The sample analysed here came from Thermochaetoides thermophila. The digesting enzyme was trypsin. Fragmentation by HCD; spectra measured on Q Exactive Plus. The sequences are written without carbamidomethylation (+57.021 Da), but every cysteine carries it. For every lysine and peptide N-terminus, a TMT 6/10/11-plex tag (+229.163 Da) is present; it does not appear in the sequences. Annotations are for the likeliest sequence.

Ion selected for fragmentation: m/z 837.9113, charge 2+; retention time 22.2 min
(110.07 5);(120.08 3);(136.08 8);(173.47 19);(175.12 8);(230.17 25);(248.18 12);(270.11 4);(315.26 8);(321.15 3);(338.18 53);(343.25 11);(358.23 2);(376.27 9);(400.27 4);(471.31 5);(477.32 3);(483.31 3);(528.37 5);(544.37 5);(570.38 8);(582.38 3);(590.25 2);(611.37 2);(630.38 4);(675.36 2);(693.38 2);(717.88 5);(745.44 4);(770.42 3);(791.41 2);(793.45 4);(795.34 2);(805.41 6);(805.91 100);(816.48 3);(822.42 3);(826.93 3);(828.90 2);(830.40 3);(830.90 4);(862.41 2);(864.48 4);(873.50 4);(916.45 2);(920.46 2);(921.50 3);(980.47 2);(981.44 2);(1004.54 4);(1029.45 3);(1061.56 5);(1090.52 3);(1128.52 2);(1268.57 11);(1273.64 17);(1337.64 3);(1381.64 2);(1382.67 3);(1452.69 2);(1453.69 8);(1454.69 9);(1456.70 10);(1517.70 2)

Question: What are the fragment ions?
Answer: 136.08 Y immonium, 175.12 y1, 230.17 cleaved tag, 270.11 int(GPD), 315.26 a1, 321.15 y2-NH3, 338.18 y2, 343.25 b1, 400.27 b2, 590.25 y5-NH3, 630.38 b4, 793.45 b5, 805.91 precursor-CH4SO^2, 828.90 precursor-H2O^2, 864.48 b6, 921.50 b7, 981.44 y9-CH4SO, 1004.54 b8-CH4SO, 1061.56 b9-CH4SO, 1268.57 y12-CH4SO, 1273.64 b11-CH4SO, 1337.64 b11

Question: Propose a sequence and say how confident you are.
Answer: {"IGMVYAGM(ox)GPDYR": "95%"}

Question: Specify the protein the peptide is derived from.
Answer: Proteasome subunit alpha type (CTHT_0013890, G0S1K1, Chaetomium thermophilum), residues 71 to 83.